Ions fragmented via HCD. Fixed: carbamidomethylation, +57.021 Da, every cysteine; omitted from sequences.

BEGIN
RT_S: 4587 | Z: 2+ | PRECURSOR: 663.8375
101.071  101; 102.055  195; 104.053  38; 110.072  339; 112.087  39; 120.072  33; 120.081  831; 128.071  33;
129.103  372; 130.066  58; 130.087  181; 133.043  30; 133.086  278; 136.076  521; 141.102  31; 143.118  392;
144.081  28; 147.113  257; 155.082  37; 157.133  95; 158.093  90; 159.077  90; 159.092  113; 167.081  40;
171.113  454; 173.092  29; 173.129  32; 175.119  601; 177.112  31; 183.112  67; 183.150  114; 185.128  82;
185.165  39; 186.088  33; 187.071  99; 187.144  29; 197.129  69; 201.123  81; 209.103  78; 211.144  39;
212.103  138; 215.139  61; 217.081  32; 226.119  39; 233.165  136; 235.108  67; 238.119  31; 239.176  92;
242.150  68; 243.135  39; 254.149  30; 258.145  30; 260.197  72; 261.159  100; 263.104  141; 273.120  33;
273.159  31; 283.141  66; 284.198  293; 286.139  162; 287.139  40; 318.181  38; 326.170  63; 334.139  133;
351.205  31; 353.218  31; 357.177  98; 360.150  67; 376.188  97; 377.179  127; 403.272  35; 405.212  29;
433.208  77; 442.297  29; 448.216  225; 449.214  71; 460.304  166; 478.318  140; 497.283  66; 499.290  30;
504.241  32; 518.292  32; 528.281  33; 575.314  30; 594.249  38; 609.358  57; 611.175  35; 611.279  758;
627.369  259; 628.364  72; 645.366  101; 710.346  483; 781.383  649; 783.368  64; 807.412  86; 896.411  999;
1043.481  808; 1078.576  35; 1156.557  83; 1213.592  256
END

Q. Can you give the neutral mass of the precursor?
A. From (m/z − 1.00728) × 2 we get 1325.660 Da.

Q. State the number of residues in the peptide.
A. Residue count: 12.

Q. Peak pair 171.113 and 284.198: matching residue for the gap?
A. Delta = 113.085; match: leucine or isoleucine (L/I) (residue mass 113.084).

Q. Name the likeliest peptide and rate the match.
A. LGLFDAVYASDR (99%)

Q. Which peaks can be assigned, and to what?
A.
mz,ion
175.119,y1
377.179,y3
448.216,y4
611.279,y5
710.346,y6
781.383,y7
896.411,y8
1043.481,y9
1156.557,y10
1213.592,y11
171.113,b2
284.198,b3
158.093,y1-17
273.120,y2-17
360.150,y3-17
594.249,y5-17
528.281,b5-18
143.118,a2
159.077,int(AS)
187.071,int(DA)
233.165,int(LF-28)
235.108,int(YA)
261.159,int(LF)
263.104,int(FD)
286.139,int(DAV)
318.181,int(GLF)
334.139,int(FDA)
376.188,int(LFD)
405.212,int(AVYA)
433.208,int(GLFD)
112.087,immonium R-17
120.081,immonium F
136.076,immonium Y

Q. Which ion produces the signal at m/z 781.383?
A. It is y7 at m/z 781.383: the last 7 residues (AVYASDR), charge 1+.

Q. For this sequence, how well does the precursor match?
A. theoretical_mz=663.8381; error=-0.8 ppm.